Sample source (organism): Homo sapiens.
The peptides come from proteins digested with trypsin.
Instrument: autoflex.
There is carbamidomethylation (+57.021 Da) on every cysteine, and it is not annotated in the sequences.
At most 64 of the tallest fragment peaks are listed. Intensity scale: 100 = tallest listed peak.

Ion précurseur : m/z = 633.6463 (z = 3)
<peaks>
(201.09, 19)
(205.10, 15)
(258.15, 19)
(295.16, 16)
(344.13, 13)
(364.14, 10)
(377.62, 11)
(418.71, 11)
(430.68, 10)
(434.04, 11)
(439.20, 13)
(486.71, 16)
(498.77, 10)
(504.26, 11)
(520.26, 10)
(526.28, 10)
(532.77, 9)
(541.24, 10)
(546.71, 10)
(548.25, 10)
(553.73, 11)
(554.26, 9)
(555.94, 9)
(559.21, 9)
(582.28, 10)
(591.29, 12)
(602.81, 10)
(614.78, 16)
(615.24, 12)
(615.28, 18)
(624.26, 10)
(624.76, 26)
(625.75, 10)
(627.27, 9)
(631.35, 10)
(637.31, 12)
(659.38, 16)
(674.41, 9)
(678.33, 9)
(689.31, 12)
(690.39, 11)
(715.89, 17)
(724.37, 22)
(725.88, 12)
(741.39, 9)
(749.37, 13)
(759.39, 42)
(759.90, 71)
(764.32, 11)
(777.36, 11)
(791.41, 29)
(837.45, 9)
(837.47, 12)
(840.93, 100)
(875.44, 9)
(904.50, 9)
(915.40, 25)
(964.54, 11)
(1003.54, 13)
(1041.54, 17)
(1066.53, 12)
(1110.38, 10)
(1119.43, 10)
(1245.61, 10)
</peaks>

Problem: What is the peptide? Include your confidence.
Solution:
#1 AFYAELYHIISSN(deam)LEK [95%]

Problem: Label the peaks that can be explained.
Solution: 258.15: y2-18, 504.26: y4, 591.29: y5, 602.81: y10^2, 678.33: y6, 759.39: y13^2, 791.41: y7, 840.93: y14^2, 904.50: y8, 1041.54: y9

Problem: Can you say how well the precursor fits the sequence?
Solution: Expected m/z 633.6560; deviation -15.3 ppm.

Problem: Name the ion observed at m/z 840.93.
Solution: The ion at m/z 840.93 is y14^2, corresponding to the last 14 residues (YAELYHIISSNLEK), charge 2+.

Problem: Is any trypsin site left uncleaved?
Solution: No, none.